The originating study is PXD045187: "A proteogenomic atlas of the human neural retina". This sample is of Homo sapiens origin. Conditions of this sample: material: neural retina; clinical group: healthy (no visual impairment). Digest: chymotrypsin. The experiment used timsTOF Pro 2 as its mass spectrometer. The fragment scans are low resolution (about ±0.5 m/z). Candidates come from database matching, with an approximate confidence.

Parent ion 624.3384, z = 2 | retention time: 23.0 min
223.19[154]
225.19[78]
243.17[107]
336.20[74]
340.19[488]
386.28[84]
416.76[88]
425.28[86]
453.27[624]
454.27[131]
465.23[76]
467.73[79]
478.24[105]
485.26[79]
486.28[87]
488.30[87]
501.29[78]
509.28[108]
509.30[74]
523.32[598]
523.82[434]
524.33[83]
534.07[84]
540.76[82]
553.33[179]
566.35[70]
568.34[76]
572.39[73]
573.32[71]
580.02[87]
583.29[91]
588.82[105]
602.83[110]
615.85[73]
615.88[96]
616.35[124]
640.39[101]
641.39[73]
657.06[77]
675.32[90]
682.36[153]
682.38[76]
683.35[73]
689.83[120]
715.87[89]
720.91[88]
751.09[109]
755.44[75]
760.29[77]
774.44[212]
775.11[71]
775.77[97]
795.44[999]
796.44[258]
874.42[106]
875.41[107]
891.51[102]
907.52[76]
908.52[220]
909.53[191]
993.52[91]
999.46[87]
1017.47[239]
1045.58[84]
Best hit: TTHILEVINAH - 99%
Chemical formula: C55H90N16O17
Precursor mass error: -3.8 ppm
Matched intensity: 44%
Bonds covered: 7 of 10
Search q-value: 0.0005
Source protein: Replication protein A 32 kDa subunit (RPA2, P15927)
Location: 156-166
Specificity: one end was not made by the enzyme
Order not fixed by the main ion series: N9-H11
What each peak is: 454.27 y4, 553.33 y5 +V, 682.36 y6 +E, 795.44 y7 +L, 908.52 y8 +I, 1045.58 y9 +H, 523.32 y9^2+, 340.19 b3 +TTH, 453.27 b4 +I, 566.35 b5 +L, 907.52 b8 +EVI, 891.51 y8-NH3, 425.28 a4, 796.44 y7 13C